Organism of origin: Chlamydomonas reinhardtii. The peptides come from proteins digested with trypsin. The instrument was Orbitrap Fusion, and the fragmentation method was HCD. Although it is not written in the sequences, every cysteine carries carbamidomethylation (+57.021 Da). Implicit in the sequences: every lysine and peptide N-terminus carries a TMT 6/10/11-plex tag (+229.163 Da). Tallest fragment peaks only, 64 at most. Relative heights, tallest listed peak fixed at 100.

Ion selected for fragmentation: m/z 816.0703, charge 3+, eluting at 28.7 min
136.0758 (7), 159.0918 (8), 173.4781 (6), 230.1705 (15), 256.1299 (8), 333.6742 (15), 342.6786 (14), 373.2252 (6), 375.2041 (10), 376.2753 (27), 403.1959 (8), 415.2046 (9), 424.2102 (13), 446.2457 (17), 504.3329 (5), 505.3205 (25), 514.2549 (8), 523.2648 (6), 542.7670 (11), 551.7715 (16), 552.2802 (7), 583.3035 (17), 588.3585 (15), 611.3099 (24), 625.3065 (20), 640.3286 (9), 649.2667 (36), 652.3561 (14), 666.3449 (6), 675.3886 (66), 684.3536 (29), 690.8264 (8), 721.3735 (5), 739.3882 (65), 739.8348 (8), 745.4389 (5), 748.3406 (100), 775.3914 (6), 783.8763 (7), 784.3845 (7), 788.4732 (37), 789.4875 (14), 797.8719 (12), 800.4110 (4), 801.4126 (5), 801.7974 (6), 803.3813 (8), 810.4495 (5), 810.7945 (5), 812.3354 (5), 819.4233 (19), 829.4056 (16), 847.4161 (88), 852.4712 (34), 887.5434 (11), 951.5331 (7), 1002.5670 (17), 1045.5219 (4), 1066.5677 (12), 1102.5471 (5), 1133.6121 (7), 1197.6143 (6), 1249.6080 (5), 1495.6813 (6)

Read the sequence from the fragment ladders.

The precursor at m/z 816.0703 with charge 3+ has a neutral mass of 2445.189 Da.

y series | from C-terminus | start H2O + H+ (19.018):
y1 376.2753: +357.2575 = K(+229.16)
y2 505.3205: +129.0452 = E
y3 652.3561: +147.0356 = M(+15.99)
y4 739.3882: +87.0321 = S
y5 852.4712: +113.0830 = L/I
y6 951.5331: +99.0619 = V
y7 1066.5677: +115.0346 = D
y8 1197.6143: +131.0466 = M
Delta (MH+ - last y): 1248.58 = a stretch that the mass alone does not identify

Start at 1.007 (a proton) and follow the b series from the N-terminus:
b2 446.2457: +445.2384 = a gap, perhaps D + T, or E + S, after taking off the terminal +229.16
b3 583.3035: +137.0578 = H
b4 684.3536: +101.0501 = T
b5 847.4161: +163.0625 = Y
b7 1045.5219: +198.1058 = a gap, perhaps P + T
b8 1102.5471: +57.0252 = G
b9 1249.6080: +147.0609 = F
b11 1495.6813: +246.0733 = a gap, perhaps D + M

These singly charged ions give only part of the sequence: [445.2384 Da]HTY[198.1058 Da]GFMDVLSM(ox)EK. L stands for leucine or isoleucine, which have the same mass.

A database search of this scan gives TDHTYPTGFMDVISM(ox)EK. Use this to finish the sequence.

The gap of 445.2384 is (tmt)-TD, calculated 445.238.
The gap of 198.1058 is PT, calculated 198.100.
Whole peptide: calculated 2445.196 Da, measured 2445.189.

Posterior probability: 0.99
Assignments: 136.0758 is imm(Y) | 230.1705 is tag ion | 256.1299 is int(PTG) | 333.6742 is b4-H2O++ | 342.6786 is b4++ | 376.2753 is y1 | 403.1959 is int(PTGF) | 415.2046 is b5-H2O++ | 424.2102 is b5++ | 446.2457 is b2 | 505.3205 is y2 | 514.2549 is b7-H2O++ | 523.2648 is b7++ | 542.7670 is b8-H2O++ | 551.7715 is b8++ | 583.3035 is b3 | 588.3585 is y3-CH4SO | 625.3065 is b9++ | 649.2667 is int(PTGFMD) | 652.3561 is y3 | 666.3449 is b4-H2O | 675.3886 is y4-CH4SO | 684.3536 is b4 | 690.8264 is b10++ | 721.3735 is y4-H2O | 739.3882 is y4 | 748.3406 is b11++ | 788.4732 is y5-CH4SO | 797.8719 is b12++ | 800.4110 is y12++ | 819.4233 is a5 | 829.4056 is b5-H2O | 847.4161 is b5 | 852.4712 is y5 | 887.5434 is y6-CH4SO | 951.5331 is y6 | 1002.5670 is y7-CH4SO | 1045.5219 is b7 | 1066.5677 is y7 | 1102.5471 is b8 | 1133.6121 is y8-CH4SO | 1197.6143 is y8 | 1249.6080 is b9 | 1495.6813 is b11